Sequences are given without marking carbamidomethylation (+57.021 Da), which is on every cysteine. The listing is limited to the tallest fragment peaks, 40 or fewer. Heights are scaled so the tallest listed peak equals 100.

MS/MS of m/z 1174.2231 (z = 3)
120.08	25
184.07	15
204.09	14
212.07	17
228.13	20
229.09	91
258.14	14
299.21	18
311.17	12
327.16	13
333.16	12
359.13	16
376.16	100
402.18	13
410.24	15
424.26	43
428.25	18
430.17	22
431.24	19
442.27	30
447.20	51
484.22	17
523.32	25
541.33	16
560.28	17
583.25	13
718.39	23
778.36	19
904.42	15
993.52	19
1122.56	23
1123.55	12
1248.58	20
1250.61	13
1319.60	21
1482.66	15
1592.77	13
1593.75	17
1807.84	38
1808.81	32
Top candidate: NNFALGYSADDFTLNANVNDLQEFQSSIFHK as its M+1 isotope
Match probability: 80%
Close rivals: other (20%)
Measured neutral mass: 3519.647 Da (M+1 peak)
Marked peaks: 431.24: y3; 718.39: y6; 993.52: y8; 1122.56: y9; 1250.61: y10; 1592.77: y13; 229.09: b2; 376.16: b3; 447.20: b4; 560.28: b5; 212.07: b2-17; 359.13: b3-17; 430.17: b4-17; 228.13: int. LN; 333.16: int. NFA; 120.08: Imm-F

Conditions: The sample originates from Dreissena rostriformis bugensis. Experimental condition: material: digestive gland. Protease for the digest: trypsin. Spectrometer: Q Exactive HF-X.